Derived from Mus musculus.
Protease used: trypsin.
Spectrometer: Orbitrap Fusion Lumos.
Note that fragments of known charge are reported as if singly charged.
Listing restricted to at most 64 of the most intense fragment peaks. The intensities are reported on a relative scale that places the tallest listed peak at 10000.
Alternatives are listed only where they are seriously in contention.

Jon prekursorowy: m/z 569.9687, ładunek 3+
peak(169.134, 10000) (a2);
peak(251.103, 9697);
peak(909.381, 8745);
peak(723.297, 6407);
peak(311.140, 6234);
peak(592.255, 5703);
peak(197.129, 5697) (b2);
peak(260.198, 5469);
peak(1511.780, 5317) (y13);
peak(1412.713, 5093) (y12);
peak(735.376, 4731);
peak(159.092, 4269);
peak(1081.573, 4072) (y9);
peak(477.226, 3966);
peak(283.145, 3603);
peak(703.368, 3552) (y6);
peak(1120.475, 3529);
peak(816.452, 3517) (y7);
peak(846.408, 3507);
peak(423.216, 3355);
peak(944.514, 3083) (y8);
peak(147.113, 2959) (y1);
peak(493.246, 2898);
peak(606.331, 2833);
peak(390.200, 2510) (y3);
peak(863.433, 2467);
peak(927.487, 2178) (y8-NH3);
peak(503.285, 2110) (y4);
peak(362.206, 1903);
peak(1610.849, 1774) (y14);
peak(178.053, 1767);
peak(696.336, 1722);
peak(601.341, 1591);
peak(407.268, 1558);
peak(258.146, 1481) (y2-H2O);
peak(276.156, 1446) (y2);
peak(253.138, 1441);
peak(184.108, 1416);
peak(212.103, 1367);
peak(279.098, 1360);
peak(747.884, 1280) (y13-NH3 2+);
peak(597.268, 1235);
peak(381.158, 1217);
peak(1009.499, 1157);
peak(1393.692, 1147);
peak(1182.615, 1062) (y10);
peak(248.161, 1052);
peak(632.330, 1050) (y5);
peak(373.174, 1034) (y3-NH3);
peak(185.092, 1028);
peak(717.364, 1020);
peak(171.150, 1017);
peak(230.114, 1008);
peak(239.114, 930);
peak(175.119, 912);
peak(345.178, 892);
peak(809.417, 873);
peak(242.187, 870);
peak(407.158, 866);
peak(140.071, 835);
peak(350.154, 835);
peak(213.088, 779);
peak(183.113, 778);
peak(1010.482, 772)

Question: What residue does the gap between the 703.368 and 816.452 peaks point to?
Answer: The two peaks differ by 113.084; this matches leucine or isoleucine (L/I), residue mass 113.084.

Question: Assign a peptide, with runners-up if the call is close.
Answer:
- PVVTETHQLAELNEK: 99%

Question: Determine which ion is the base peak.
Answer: m/z 169.134: a2, the first 2 residues (PV), charge 1+, minus CO.

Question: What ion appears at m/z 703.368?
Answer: Peak m/z 703.368 -> y6: the last 6 residues (AELNEK), charge 1+.